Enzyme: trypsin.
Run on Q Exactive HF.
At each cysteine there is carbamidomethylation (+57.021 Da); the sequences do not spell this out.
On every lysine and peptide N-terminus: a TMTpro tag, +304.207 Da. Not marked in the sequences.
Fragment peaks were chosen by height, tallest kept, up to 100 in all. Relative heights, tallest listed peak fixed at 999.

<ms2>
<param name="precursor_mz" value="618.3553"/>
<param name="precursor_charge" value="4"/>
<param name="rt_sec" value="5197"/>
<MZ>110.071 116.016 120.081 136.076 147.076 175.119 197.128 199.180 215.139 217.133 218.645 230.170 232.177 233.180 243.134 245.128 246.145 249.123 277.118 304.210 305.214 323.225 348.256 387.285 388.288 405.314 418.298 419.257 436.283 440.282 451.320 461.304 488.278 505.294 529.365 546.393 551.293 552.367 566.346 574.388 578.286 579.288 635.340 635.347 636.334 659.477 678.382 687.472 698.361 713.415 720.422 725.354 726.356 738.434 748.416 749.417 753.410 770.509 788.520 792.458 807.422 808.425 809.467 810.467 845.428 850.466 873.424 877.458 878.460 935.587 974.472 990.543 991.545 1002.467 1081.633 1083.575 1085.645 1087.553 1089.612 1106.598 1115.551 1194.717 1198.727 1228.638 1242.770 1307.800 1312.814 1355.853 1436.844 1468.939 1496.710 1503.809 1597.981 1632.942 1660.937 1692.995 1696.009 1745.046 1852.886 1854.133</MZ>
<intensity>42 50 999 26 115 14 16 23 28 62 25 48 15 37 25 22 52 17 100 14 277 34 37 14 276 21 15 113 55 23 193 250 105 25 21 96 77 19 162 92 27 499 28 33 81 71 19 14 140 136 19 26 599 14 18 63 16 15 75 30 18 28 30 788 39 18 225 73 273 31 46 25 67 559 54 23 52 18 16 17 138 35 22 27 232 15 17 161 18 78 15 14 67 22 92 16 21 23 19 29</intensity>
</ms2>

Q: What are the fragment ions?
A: {"451.32": "y1 +K", "566.35": "y2 +D", "713.42": "y3 +F", "810.47": "y4 +P", "1242.77": "y5 +K", "1355.85": "y6 +I", "1468.94": "y7 +I", "1597.98": "y8 +E", "1745.05": "y9 +F", "419.26": "b1 +N", "579.29": "b2 +C", "726.36": "b3 +F", "873.42": "b4 +F", "1002.47": "b5 +E", "1115.55": "b6 +I", "1228.64": "b7 +I", "1660.94": "b8 +K", "792.46": "y4-H2O", "551.29": "a2", "698.36": "a3", "845.43": "a4", "974.47": "a5", "1087.55": "a6", "1632.94": "a8", "215.14": "int(EI-CO)", "217.13": "int(PF-CO)", "243.13": "int(EI)", "245.13": "int(PF)", "249.12": "int(FE-CO)", "277.12": "int(FE)", "546.39": "int(IK)", "659.48": "int(IIK)", "788.52": "int(EIIK)", "120.08": "immonium F", "305.21": "cleaved tag"}

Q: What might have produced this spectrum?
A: NCFFEIIKPFDK - secure

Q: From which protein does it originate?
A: Splicing factor, arginine/serine-rich 14 (Predicted) (Sugp2, A6KA71), residues 406 to 417.

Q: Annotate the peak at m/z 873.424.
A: The annotation at m/z 873.424 is b4, which stands for the first 4 residues (NCFF), charge 1+.

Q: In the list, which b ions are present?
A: b1, b2, b3, b4, b5, b6, b7 and b8.

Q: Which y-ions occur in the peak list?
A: y1, y2, y3, y4, y5, y6, y7, y8 and y9.